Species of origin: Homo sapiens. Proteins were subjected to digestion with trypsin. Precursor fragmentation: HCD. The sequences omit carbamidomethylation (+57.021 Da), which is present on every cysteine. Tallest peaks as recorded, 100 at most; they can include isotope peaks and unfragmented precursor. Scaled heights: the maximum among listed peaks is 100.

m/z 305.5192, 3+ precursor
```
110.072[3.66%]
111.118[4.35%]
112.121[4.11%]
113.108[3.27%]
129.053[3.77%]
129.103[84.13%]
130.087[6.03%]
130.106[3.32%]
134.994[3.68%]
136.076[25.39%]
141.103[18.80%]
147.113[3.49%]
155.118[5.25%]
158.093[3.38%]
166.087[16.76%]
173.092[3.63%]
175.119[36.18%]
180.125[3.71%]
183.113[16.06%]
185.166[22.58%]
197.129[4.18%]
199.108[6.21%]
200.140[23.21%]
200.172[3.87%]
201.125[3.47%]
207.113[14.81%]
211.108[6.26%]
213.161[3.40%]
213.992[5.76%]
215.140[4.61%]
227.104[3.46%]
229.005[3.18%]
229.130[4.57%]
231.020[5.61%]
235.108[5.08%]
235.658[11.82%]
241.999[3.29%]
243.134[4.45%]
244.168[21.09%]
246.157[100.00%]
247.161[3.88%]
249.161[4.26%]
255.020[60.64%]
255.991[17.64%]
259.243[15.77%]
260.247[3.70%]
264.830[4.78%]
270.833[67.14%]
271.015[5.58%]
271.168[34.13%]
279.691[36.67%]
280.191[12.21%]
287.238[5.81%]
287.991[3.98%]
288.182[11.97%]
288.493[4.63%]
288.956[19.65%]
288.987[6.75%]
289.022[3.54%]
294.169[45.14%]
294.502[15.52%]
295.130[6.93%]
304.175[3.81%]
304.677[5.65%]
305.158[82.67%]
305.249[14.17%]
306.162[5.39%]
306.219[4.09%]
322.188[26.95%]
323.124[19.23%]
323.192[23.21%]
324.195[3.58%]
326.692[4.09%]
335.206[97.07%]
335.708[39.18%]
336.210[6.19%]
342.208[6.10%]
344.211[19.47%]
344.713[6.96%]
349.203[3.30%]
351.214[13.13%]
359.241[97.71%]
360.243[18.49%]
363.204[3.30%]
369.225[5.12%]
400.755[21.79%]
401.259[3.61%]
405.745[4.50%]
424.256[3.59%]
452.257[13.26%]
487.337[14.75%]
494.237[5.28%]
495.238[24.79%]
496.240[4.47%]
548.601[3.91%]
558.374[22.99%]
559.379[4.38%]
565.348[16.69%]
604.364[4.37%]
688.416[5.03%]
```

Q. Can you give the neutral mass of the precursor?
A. Result 913.536 Da; calc: (m/z − 1.00728) × 3.

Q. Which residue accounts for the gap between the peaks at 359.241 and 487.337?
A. Gap of 128.096 observed, consistent with residue mass 128.095 for lysine (K).

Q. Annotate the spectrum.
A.
* 175.119 = y1+ +R
* 246.157 = y2+ +A
* 359.241 = y3+ +I
* 180.125 = y3++
* 487.337 = y4+ +K
* 244.168 = y4++
* 558.374 = y5+ +A
* 279.691 = y5++
* 344.211 = y6++ +E
* 400.755 = y7++ +L
* 335.206 = b6++
* 158.093 = y1-NH3+
* 229.130 = y2-NH3+
* 235.658 = y4-NH3++
* 211.108 = b2-NH3+
* 326.692 = b6-NH3++
* 200.140 = a2+
* 215.140 = int(LE-CO)
* 243.134 = int(LE)
* 247.161 = y2+ iso1
* 280.191 = y5++ iso1
* 335.708 = b6++ iso1
* 336.210 = b6++ iso2
* 344.713 = y6++ iso1
* 360.243 = y3+ iso1
* 401.259 = y7++ iso1
* 559.379 = y5+ iso1

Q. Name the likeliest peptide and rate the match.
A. NLEAKIAR (prob. 99%)

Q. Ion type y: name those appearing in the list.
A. y1, y2, y3, y4, y5, y6 and y7.

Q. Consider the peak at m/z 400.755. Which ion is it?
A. The peak at m/z 400.755 belongs to y7++, i.e. the last 7 residues (LEAKIAR), charge 2+.

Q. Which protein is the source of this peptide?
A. 2-amino-3-ketobutyrate coenzyme A ligase, mitochondrial (GCAT, O75600), residues 114 to 121.

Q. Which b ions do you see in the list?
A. b6.